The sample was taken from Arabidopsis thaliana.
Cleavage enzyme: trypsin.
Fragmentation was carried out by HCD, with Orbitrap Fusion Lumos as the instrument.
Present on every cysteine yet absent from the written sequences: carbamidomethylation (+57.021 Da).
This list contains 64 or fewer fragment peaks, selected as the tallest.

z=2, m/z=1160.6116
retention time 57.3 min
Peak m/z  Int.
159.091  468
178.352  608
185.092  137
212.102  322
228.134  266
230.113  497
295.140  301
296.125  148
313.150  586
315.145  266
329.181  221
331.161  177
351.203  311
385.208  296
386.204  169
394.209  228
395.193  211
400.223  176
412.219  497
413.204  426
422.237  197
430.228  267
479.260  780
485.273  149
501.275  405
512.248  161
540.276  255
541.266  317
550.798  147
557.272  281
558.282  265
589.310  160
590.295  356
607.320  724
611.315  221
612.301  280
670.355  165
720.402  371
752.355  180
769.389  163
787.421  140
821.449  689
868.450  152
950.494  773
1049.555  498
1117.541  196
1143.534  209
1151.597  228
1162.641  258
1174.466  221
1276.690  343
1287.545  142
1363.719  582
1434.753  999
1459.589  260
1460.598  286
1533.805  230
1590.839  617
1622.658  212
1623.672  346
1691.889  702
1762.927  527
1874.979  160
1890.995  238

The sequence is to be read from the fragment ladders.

Since the precursor at m/z 1160.6116 has charge 2+, its neutral mass is 2319.209 Da.

y series, C-terminal residue first, counted from water plus a proton (19.018):
y ion 351.203: +332.185 = a stretch of undetermined residues
y ion 422.237: +71.034 = A
y ion 479.260: +57.023 = G
y ion 607.320: +128.060 = Q
y ion 720.402: +113.082 = L/I
y ion 821.449: +101.047 = T
y ion 950.494: +129.045 = E
y ion 1049.555: +99.061 = V
y ion 1162.641: +113.086 = L/I
y ion 1276.690: +114.049 = N
y ion 1363.719: +87.029 = S
y ion 1434.753: +71.034 = A
y ion 1533.805: +99.052 = V
y ion 1590.839: +57.034 = G
y ion 1691.889: +101.050 = T
y ion 1762.927: +71.038 = A
y ion 1890.995: +128.068 = Q
Step from the last y ion to MH+: 429.22 = a stretch of undetermined residues

b-ion ladder, read starting at the N-terminus, from a single proton (1.007):
b2 230.113: +229.106 = a gap that could be Q + T
b3 331.161: +101.048 = T
b4 430.228: +99.067 = V
b5 558.282: +128.054 = Q

These singly charged ions give only part of the sequence: [gap 229.106]TVQATGVASNLVETLQGA[gap 332.185]. Each L may be isoleucine.

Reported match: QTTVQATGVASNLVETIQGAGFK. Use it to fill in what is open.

229.106: QT, 229.106 by calculation
332.185: GFK, 332.185 by calculation
Whole peptide: calculated 2319.207 Da, measured 2319.209.

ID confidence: 99%
Ion assignments: 1434.753 -> y14, 479.260 -> y5, 950.494 -> y9, 607.320 -> y6, 1691.889 -> y17, 821.449 -> y8, 1590.839 -> y16, 313.150 -> b3-H2O, 1363.719 -> y13, 1762.927 -> y18, 1049.555 -> y10, 230.113 -> b2, 412.219 -> b4-H2O, 413.204 -> b4-NH3, 720.402 -> y7, 590.295 -> y6-NH3, 1276.690 -> y12, 212.102 -> b2-H2O, 541.266 -> b5-NH3, 351.203 -> y3, 612.301 -> b6-NH3, 430.228 -> b4, 228.134 -> internal VQ, 558.282 -> b5, 1162.641 -> y11, 540.276 -> b5-H2O, 1890.995 -> y19, 1533.805 -> y15, 1151.597 -> precursor-H2O++, 611.315 -> b6-H2O, 329.181 -> internal TVQ, 422.237 -> y4, 331.161 -> b3, 386.204 -> internal ASNL, 769.389 -> b8-H2O, 868.450 -> b9-H2O, 787.421 -> y16-NH3++